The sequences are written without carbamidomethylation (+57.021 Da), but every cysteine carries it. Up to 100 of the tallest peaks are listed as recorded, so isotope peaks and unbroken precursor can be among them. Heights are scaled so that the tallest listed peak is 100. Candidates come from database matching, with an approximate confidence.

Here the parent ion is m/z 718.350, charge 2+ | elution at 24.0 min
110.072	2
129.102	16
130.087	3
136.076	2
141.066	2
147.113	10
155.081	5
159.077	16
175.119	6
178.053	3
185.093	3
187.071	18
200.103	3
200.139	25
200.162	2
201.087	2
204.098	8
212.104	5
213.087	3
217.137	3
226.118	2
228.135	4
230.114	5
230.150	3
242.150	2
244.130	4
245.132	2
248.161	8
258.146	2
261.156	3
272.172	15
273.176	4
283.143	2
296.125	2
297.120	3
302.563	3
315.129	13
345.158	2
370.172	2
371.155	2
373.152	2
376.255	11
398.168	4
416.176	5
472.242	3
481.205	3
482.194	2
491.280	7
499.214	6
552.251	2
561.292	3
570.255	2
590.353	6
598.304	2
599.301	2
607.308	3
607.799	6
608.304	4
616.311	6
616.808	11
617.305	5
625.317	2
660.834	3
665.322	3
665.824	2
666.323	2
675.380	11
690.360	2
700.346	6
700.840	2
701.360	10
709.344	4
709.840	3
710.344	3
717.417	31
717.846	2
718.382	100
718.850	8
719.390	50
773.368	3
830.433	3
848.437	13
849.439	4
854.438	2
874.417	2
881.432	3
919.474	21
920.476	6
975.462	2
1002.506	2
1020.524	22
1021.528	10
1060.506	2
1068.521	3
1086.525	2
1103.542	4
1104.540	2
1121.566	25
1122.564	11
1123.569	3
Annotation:
| m/z | ion |
|---|---|
| 1121.566 | y10 |
| 1020.524 | y9 |
| 919.474 | y8 |
| 187.071 | b2 |
| 159.077 | a2 |
| 129.102 | y1-H2O |
| 315.129 | b3 |
| 848.437 | y7 |
| 1122.564 | y10 isotope |
| 616.808 | y11-NH3^2+ |
| 376.255 | y3 |
| 147.113 | y1 |
| 1021.528 | y9 isotope |
| 248.161 | y2 |
| 491.280 | y4 |
| 920.476 | y8 isotope |
| 616.311 | y11-H2O^2+ |
| 590.353 | y5 |
| 499.214 | b5-H2O |
| 212.104 | int(QT-H2O) |
| 416.176 | b4 |
| 230.114 | int(QT) |
| 617.305 | y11-NH3^2+ isotope |
| 398.168 | b4-H2O |
| 849.439 | y7 isotope |
| 1103.542 | y10-H2O |
| 244.130 | int(DK) |
| 709.344 | parent-H2O^2+ |
| 130.087 | y1-NH3 |
| 830.433 | y7-H2O |
| 709.840 | parent-H2O^2+ isotope |
| 1123.569 | y10 2nd isotope |
| 200.103 | int(AQ) |
| 230.150 | y2-H2O |
| 472.242 | int(EVDK) |
| 660.834 | y12^2+ |
| 297.120 | b3-H2O |
| 561.292 | y10^2+ |
| 710.344 | parent-H2O^2+ 2nd isotope |
| 570.255 | b6-H2O |
| 625.317 | y11^2+ |
| 201.087 | int(AE) |
| 1104.540 | y10-H2O isotope |
| 1002.506 | y9-H2O |
Match: DAQTTAEEVDKTK [99%]
Modified residues: none
Molecular formula: C58H98N16O26
Calculated monoisotopic mass: 1434.6838 Da
Backbone bonds with an ion: 11 of 12
Taxon: Tenebrio molitor

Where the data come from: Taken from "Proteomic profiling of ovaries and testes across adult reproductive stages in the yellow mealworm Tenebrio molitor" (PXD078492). The sample material stems from Tenebrio molitor. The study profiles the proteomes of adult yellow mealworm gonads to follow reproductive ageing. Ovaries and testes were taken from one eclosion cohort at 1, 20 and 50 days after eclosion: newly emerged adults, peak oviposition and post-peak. Experimental condition: material: ovary; time: 1 days post-eclosion. For digestion, trypsin was used. The instrument was Q Exactive HF, and the fragmentation method was HCD.